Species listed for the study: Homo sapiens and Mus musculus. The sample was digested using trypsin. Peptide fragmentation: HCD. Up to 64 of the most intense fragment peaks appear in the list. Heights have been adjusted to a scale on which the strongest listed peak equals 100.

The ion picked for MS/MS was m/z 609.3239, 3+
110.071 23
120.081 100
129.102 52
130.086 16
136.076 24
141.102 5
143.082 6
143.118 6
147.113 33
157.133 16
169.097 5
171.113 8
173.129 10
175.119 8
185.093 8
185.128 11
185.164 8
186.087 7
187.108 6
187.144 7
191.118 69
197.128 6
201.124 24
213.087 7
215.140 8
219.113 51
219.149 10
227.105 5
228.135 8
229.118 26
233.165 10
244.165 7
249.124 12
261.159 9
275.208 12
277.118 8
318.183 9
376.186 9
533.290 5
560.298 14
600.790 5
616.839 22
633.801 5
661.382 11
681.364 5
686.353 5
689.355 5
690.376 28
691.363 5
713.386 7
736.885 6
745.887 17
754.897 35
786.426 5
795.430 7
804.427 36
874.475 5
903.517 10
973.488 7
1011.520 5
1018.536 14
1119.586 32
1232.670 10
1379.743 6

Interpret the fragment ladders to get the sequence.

The precursor's neutral mass is 1824.950 Da, given m/z 609.3239 and charge 3+.

Beginning at water plus a proton (19.018), read the y ions from the C-terminus:
y1 147.113: +128.095 = K
y2 275.208: +128.095 = K
y4 533.290: +258.082 = possibly E + E
y5 661.382: +128.092 = K
y7 903.517: +242.135 = a mass that would fit E + L/I, or K + N
y8 1018.536: +115.019 = D
y9 1119.586: +101.050 = T
y10 1232.670: +113.084 = L/I
y11 1379.743: +147.073 = F
What is left from the last y ion to MH+: 446.21 = a gap of unknown composition

b series, read from the N-terminus, beginning at a proton (1.007):
b2 219.113: +218.106 = a mass that would fit A + F
b3 318.183: +99.070 = V

Given the precursor mass, the b ion at 318.183 and the y ion at 1379.743 break bonds that are 129.04 apart: E

Reading, N- to C-terminus: [218.106 Da]VEFLTD[242.135 Da]K[258.082 Da]KK (unresolved stretches are given as masses). L stands for leucine or isoleucine, which have the same mass.

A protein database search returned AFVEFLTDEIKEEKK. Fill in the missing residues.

- AF: calculated 218.106, observed 218.106
- EI: calculated 242.127, observed 242.135
- EE: calculated 258.085, observed 258.082
Calculated mass 1824.951 Da; observed 1824.950 Da.

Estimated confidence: 0.99
Labelled peaks: 120.08 imm F; 129.10 y1-18; 130.09 y1-17; 147.11 y1; 187.14 int(LT-28); 191.12 a2; 197.13 int(LT-18); 201.12 int(VE-28); 215.14 int(LT); 219.11 b2; 229.12 int(VE); 233.17 int(FL-28); 249.12 int(EF-28); 261.16 int(FL); 275.21 y2; 277.12 int(EF); 318.18 b3; 376.19 int(FVE); 533.29 y4; 560.30 y9(2+); 616.84 y10(2+); 661.38 y5; 681.36 y11-18(2+); 689.36 b6-18; 690.38 y11(2+); 745.89 y12-18(2+); 754.90 y12(2+); 795.43 y13-18(2+); 804.43 y13(2+); 903.52 y7; 1018.54 y8; 1119.59 y9; 1232.67 y10; 1379.74 y11